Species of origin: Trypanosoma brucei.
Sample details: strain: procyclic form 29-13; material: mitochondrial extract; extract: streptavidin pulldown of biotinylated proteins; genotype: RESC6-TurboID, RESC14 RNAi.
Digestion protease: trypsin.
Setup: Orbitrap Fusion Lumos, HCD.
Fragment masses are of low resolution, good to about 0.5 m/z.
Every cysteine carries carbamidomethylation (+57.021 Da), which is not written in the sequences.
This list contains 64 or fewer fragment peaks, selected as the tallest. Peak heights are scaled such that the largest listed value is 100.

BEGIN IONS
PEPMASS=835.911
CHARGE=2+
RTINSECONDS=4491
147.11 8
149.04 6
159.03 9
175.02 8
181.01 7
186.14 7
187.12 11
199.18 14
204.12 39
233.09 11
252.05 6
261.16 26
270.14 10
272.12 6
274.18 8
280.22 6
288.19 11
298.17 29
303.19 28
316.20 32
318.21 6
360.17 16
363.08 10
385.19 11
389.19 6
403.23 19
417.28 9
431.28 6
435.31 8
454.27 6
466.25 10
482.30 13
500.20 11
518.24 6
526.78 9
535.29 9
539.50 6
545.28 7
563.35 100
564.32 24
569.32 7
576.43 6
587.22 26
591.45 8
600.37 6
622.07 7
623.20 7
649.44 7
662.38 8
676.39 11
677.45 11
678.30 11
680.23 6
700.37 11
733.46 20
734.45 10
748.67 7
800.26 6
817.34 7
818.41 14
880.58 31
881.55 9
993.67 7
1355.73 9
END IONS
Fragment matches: 147.11: y1 +K | 204.12: y2 +G | 303.19: y3 +V | 466.25: y4 +Y | 563.35: y5 +P | 676.39: y6 +L | 733.46: y7 +G | 880.58: y8 +F | 993.67: y9 +I | 1355.73: y12 +SDC | 316.20: b3 +[+42.0106]-SSV | 403.23: b4 +S | 518.24: b5 +D | 678.30: b6 +C | 186.14: y2-H2O | 187.12: y2-NH3 | 545.28: y5-H2O | 199.18: b2-H2O | 298.17: b3-H2O | 385.19: b4-H2O | 500.20: b5-H2O | 288.19: a3 | 564.32: y5 iso1 | 734.45: y7 iso1 | 881.55: y8 iso1
Peptide: [+42.0106]-SSVSDCIFGLPYVGK (confidence 0.99)
PTMs: acetylation on the N-terminus
Elemental formula: C75H115N17O24S
Matched intensity: 57%
Cleavages seen: 12 of 14
Residues whose order the peaks leave open: S1-V3